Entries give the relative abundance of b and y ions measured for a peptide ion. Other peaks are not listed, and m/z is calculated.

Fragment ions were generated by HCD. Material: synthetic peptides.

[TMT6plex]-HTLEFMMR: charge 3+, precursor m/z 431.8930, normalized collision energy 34
• 175.119 — 40.99 y1;
• 184.118 — 27.00 b1++;
• 219.104 — 1.00 y3++;
• 234.642 — 40.99 b2++;
• 291.184 — 7.00 b3++;
• 292.638 — 3.00 y4++;
• 306.159 — 33.01 y2;
• 355.705 — 15.00 b4++;
• 367.229 — 100.00 b1;
• 429.240 — 3.00 b5++;
• 437.200 — 54.98 y3;
• 468.277 — 89.01 b2;
• 581.361 — 13.00 b3;
• 584.268 — 85.99 y4;
• 710.403 — 14.00 b4;
• 713.311 — 77.98 y5;
• 826.395 — 11.00 y6;
• 857.472 — 2.00 b5;
• 927.443 — 1.00 y7

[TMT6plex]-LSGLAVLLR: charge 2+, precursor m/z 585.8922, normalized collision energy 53
• 175.119 — 85.99 y1;
• 288.203 — 8.00 y2;
• 343.254 — 27.00 b1;
• 401.287 — 6.00 y3;
• 430.286 — 21.00 b2;
• 487.308 — 79.00 b3;
• 500.355 — 3.00 y4;
• 571.393 — 6.00 y5;
• 600.392 — 100.00 b4;
• 671.429 — 68.02 b5;
• 741.498 — 3.00 y7;
• 770.497 — 6.00 b6;
• 828.530 — 3.00 y8

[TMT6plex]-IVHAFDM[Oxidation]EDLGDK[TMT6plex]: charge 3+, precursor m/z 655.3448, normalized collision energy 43
• 290.194 — 100.00 b3++;
• 325.713 — 33.01 b4++;
• 343.254 — 40.99 b1;
• 376.276 — 49.00 y1;
• 399.247 — 5.00 b5++;
• 442.323 — 89.99 b2;
• 456.761 — 41.99 b6++;
• 491.303 — 10.00 y2;
• 530.278 — 2.00 b7++;
• 548.324 — 40.99 y3;
• 579.382 — 31.01 b3;
• 650.419 — 13.00 b4;
• 652.313 — 2.00 b9++;
• 661.408 — 16.00 y4;
• 776.435 — 8.00 y5;
• 797.487 — 2.00 b5;
• 905.478 — 3.00 y6;
• 912.514 — 4.00 b6

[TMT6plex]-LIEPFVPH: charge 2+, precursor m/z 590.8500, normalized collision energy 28
• 156.077 — 18.01 y1;
• 253.130 — 91.02 y2;
• 343.254 — 3.00 b1;
• 352.198 — 2.00 y3;
• 456.338 — 4.00 b2;
• 585.381 — 21.00 b3;
• 596.319 — 2.00 y5;
• 682.434 — 2.00 b4;
• 829.502 — 38.99 b5;
• 928.570 — 100.00 b6;
• 1025.623 — 2.00 b7

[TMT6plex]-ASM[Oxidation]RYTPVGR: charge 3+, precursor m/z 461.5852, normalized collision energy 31
• 175.119 — 27.00 y1;
• 214.634 — 12.00 y4++;
• 232.140 — 5.00 y2;
• 265.158 — 3.00 y5++;
• 301.207 — 5.00 b1;
• 331.209 — 5.00 y3;
• 346.192 — 6.00 b4++;
• 346.690 — 1.00 y6++;
• 388.239 — 12.00 b2;
• 424.741 — 13.00 y7++;
• 427.723 — 1.00 b5++;
• 428.262 — 100.00 y4;
• 478.247 — 15.00 b6++;
• 529.309 — 31.01 y5;
• 535.275 — 3.00 b3;
• 576.308 — 11.00 b8++;
• 604.818 — 12.00 b9++;
• 692.373 — 35.01 y6

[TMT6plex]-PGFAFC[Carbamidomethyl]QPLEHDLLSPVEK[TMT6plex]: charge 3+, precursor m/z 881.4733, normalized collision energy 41
• 376.276 — 66.02 y1;
• 384.244 — 13.00 b2;
• 505.318 — 46.00 y2;
• 531.313 — 39.99 b3;
• 602.350 — 89.01 b4;
• 604.387 — 12.00 y3;
• 701.440 — 100.00 y4;
• 749.418 — 64.99 b5;
• 757.377 — 4.00 b11++;
• 788.472 — 60.01 y5;
• 814.890 — 29.00 b12++;
• 901.556 — 18.99 y6;
• 909.449 — 32.01 b6;
• 1014.640 — 10.00 y7;
• 1037.508 — 62.01 b7;
• 1129.667 — 5.00 y8;
• 1134.560 — 3.00 b8;
• 1247.644 — 7.00 b9;
• 1376.687 — 9.00 b10

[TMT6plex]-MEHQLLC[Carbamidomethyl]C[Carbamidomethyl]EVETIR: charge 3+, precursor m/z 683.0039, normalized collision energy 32
• 175.119 — 7.00 y1;
• 288.203 — 2.00 y2;
• 314.160 — 8.00 b3++;
• 361.211 — 2.00 b1;
• 378.189 — 100.00 b4++;
• 389.251 — 6.00 y3;
• 434.731 — 37.99 b5++;
• 490.253 — 13.00 b2;
• 491.273 — 9.00 b6++;
• 518.293 — 7.00 y4;
• 533.736 — 4.00 y8++;
• 571.288 — 3.00 b7++;
• 617.362 — 10.00 y5;
• 627.312 — 33.01 b3;
• 715.825 — 3.00 b9++;
• 746.404 — 9.00 y6;
• 755.371 — 9.00 b4;
• 765.359 — 1.00 b10++;
• 868.455 — 5.00 b5;
• 906.435 — 18.01 y7;
• 981.539 — 3.00 b6;
• 1066.466 — 33.01 y8;
• 1179.550 — 18.99 y9;
• 1292.634 — 7.00 y10

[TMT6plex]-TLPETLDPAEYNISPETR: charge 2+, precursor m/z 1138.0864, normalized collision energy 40
• 175.119 — 9.00 y1;
• 276.167 — 18.01 y2;
• 331.218 — 64.99 b1;
• 444.302 — 33.01 b2;
• 502.262 — 10.00 y4;
• 589.294 — 7.00 y5;
• 670.397 — 9.00 b4;
• 702.378 — 4.00 y6;
• 771.445 — 7.00 b5;
• 816.421 — 3.00 y7;
• 884.529 — 4.00 b6;
• 979.484 — 15.00 y8;
• 999.556 — 22.00 b7;
• 1108.527 — 3.00 y9;
• 1167.646 — 1.00 b9;
• 1179.564 — 2.00 y10;
• 1276.617 — 100.00 y11;
• 1296.688 — 2.00 b10;
• 1391.644 — 3.00 y12;
• 1504.728 — 2.00 y13;
• 1605.776 — 2.00 y14;
• 1831.871 — 6.00 y16

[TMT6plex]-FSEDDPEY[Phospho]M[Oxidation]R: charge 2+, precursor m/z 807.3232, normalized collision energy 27
• 175.119 — 6.00 y1;
• 322.154 — 1.00 y2;
• 377.239 — 7.00 b1;
• 464.271 — 2.00 b2;
• 565.184 — 5.00 y3;
• 593.313 — 5.00 b3;
• 708.340 — 22.00 b4;
• 791.279 — 75.00 y5;
• 823.367 — 100.00 b5;
• 906.306 — 12.00 y6;
• 1021.333 — 2.00 y7;
• 1049.463 — 4.00 b7;
• 1237.408 — 3.00 y9;
• 1292.492 — 1.00 b8;
• 1439.528 — 2.00 b9

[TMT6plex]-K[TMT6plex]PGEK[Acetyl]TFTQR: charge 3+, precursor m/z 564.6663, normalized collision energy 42
• 175.119 — 91.02 y1;
• 294.218 — 54.98 b1++;
• 303.178 — 13.00 y2;
• 342.744 — 5.00 b2++;
• 371.255 — 10.00 b3++;
• 404.225 — 17.00 y3;
• 435.776 — 30.00 b4++;
• 520.829 — 58.98 b5++;
• 551.294 — 20.00 y4;
• 553.285 — 14.00 y9++;
• 571.353 — 62.01 b6++;
• 587.428 — 40.99 b1;
• 644.887 — 15.00 b7++;
• 652.341 — 26.00 y5;
• 695.411 — 9.00 b8++;
• 822.447 — 22.00 y6;
• 870.545 — 3.00 b4;
• 951.489 — 6.00 y7;
• 1008.511 — 23.00 y8;
• 1105.564 — 100.00 y9